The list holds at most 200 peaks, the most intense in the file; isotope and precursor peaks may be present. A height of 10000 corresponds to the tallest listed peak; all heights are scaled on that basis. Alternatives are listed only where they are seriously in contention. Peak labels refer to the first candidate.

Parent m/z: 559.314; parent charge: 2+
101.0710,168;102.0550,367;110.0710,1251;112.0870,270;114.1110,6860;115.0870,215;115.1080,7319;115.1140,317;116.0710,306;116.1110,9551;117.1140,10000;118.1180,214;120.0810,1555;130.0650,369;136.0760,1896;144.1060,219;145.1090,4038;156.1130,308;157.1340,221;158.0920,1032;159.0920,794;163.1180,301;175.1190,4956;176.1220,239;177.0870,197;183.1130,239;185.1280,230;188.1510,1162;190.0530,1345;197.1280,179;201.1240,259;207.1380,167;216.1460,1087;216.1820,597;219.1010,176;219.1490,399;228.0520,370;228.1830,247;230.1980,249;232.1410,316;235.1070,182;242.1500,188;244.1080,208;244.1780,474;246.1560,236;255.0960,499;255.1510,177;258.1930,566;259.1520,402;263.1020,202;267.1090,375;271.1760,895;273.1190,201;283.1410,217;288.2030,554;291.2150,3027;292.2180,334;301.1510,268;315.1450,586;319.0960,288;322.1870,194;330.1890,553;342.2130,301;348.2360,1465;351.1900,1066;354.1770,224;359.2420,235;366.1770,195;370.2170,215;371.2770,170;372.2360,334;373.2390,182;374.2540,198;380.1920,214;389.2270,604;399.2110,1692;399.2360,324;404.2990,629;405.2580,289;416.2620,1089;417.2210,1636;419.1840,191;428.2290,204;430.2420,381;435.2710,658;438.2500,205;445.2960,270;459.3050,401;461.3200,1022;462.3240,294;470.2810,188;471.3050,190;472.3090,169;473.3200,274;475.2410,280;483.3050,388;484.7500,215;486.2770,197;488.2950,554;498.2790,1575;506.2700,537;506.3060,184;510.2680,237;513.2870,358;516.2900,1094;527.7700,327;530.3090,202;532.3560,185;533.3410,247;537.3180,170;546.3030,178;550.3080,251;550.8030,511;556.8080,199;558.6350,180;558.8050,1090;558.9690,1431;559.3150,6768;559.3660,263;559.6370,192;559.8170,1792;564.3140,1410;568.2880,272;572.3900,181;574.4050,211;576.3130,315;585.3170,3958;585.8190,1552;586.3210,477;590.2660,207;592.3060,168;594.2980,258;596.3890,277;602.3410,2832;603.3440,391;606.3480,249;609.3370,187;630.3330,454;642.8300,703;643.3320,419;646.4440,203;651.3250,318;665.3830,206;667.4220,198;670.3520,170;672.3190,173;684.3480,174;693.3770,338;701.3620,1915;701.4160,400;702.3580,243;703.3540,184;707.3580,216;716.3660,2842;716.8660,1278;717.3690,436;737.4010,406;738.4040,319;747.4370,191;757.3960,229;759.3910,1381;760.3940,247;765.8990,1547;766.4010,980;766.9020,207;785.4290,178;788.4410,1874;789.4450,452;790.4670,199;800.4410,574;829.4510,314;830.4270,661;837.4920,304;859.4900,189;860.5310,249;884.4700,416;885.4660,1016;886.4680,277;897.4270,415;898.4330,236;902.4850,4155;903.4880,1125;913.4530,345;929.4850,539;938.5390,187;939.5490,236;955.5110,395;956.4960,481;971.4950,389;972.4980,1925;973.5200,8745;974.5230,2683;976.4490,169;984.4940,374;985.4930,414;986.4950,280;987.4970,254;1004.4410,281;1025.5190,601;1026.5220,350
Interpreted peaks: 175.1190 y1; 288.2030 y2; 359.2420 y3; 416.2620 y4; 602.3410 y5; 701.4160 y6; 788.4410 y7; 902.4850 y8; 216.1460 b1; 330.1890 b2; 417.2210 b3; 516.2900 b4; 759.3910 b6; 830.4270 b7; 158.0920 y1-NH3; 271.1760 y2-NH3; 342.2130 y3-NH3; 399.2360 y4-NH3; 585.3170 y5-NH3; 884.4700 y8-H2O; 885.4660 y8-NH3; 399.2110 b3-H2O; 498.2790 b4-H2O; 188.1510 a1; 389.2270 a3; 488.2950 a4; 550.3080 p-H2O^2; 550.8030 p-NH3^2; 559.3150 p^2; 242.1500 internal GAL; 283.1410 internal NSV-H2O; 301.1510 internal NSV; 315.1450 internal WGA; 428.2290 internal WGAL; 112.0870 Imm-R-NH3; 159.0920 Imm-W; 145.1090 cleaved tag; 114.1110 reporter; 115.1080 reporter; 115.1140 reporter; 116.1110 reporter; 117.1140 reporter; 118.1180 reporter+i; 176.1220 y1+i; 559.8170 p^2+i; 586.3210 y5-NH3+i; 603.3440 y5+i; 760.3940 b6+i; 789.4450 y7+i; 886.4680 y8-NH3+i; 903.4880 y8+i
Top hit: [iTRAQ4plex]-ANSVWGALR
Reliability: 0.99
Modifications: an iTRAQ 4-plex tag on the N-terminus
Monoisotopic mass: 1116.6162 Da
Share of listed intensity explained: 54%
Bonds covered: 8 of 8
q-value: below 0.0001
Source protein: Beta-hexosaminidase subunit beta (Hexb, P20060)
Residues: 141-149
Measured neutral mass: 1116.613 Da

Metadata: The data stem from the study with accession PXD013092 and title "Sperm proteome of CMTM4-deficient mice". Origin (species): Mus musculus. Conditions of this sample: material: sperm; itraq mix: Cmtm4 knockout and wild type. Digestion enzyme: trypsin. What were the spectra measured on? Q Exactive.